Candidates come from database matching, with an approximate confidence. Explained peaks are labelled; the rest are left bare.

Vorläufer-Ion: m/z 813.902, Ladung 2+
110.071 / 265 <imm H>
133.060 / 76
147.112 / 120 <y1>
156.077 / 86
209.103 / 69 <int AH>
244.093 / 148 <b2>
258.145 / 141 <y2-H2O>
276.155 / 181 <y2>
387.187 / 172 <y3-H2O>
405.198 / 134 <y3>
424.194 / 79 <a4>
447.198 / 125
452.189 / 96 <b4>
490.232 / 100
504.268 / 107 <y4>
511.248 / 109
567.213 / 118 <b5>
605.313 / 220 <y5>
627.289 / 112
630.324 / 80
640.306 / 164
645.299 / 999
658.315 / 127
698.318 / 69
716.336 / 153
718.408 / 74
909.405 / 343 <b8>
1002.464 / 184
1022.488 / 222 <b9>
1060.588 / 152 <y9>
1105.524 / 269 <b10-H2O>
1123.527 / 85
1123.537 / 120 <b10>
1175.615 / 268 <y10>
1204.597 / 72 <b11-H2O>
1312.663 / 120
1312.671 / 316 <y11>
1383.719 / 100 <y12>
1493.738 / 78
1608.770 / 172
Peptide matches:
  DQAHDTQLITVEEK (prob. 0.99)
Modified residues: none
Formula: C68H111N19O27
Monoisotopic mass: 1625.7897 Da
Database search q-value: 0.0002
Measured neutral mass: 1625.789 Da
Order not fixed by the main ion series: D1-Q2, T6-L8

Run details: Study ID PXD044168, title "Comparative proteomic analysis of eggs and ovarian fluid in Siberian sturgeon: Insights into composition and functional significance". The sample derives from Acipenser baerii. The peptides come from proteins digested with trypsin. Instrument used: Orbitrap Exploris 480.